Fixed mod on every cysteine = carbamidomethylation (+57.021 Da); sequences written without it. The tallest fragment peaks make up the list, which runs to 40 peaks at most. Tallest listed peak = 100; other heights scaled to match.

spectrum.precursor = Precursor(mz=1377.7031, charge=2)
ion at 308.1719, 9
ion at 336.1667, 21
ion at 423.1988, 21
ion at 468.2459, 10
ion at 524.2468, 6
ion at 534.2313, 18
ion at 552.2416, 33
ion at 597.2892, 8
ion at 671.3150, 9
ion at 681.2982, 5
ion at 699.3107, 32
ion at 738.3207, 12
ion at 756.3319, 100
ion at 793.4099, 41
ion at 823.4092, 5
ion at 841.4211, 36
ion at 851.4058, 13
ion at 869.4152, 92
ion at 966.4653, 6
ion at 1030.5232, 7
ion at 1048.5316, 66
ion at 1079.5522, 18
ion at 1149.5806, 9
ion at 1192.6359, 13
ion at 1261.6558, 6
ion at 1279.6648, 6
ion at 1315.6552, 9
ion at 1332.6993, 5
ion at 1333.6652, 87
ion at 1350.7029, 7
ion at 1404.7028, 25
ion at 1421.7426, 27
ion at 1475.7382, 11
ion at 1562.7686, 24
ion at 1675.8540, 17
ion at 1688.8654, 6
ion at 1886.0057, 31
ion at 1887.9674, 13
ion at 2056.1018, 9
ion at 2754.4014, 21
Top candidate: [Formyl]-LGHSEFGLPILSAAPSTPGTPVESSFK
Match confidence: 90%
Could also be: none
Formula: C125H192N30O40; Mass error: +0.2 ppm; Share of listed intensity explained: 98%; Bond coverage: 17 of 26; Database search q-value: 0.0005; Protein match: Biotin carboxylase (SMACR_09567, A0A8S8ZG96); Residues: 1134-1160; Organism: Sordaria macrospora; Measured neutral mass: 2753.392 Da
Peak assignments:
| m/z | ion |
|---|---|
| 756.33 | b7 |
| 869.42 | b8 |
| 1333.67 | y13 |
| 1048.53 | y10 |
| 793.41 | y7 |
| 841.42 | a8 |
| 552.24 | b5 |
| 699.31 | b6 |
| 1886.01 | y19 |
| 1421.74 | b14 |
| 1404.70 | y14 |
| 1562.77 | y16 |
| 336.17 | b3 |
| 423.20 | b4 |
| 2754.40 | precursor |
| 534.23 | b5-H2O |
| 1079.55 | b10 |
| 1675.85 | y17 |
| 1192.64 | b11 |
| 851.41 | b8-H2O |
| 738.32 | b7-H2O |
| 1475.74 | y15 |
| 468.25 | y4 |
| 2056.10 | y21 |
| 1315.66 | y13-H2O |
| 671.32 | a6 |
| 308.17 | a3 |
| 1149.58 | y11 |
| 597.29 | y5 |
| 1030.52 | y10-H2O |
| 1350.70 | b13 |
| 1279.66 | b12 |
| 1261.66 | b12-H2O |
| 1688.87 | b17-H2O |
| 966.47 | b9 |
| 524.25 | a5 |
| 1332.70 | b13-H2O |
| 681.30 | b6-H2O |

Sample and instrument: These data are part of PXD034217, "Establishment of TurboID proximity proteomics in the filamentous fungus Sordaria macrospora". The sample derives from Sordaria macrospora. Sample details: material: mycelium; medium: Sordaria Westergaard's medium with 50 nM biotin and 40 mg/L arginine; time: 4 days growth; treatment: biotin boost 10 µM, 30 min; extract: biotin affinity purification (Strep-Tactin). Proteins were digested with trypsin. The experiment used Q Exactive HF as its mass spectrometer. Charge deconvolution was applied to those fragments whose charge was readable.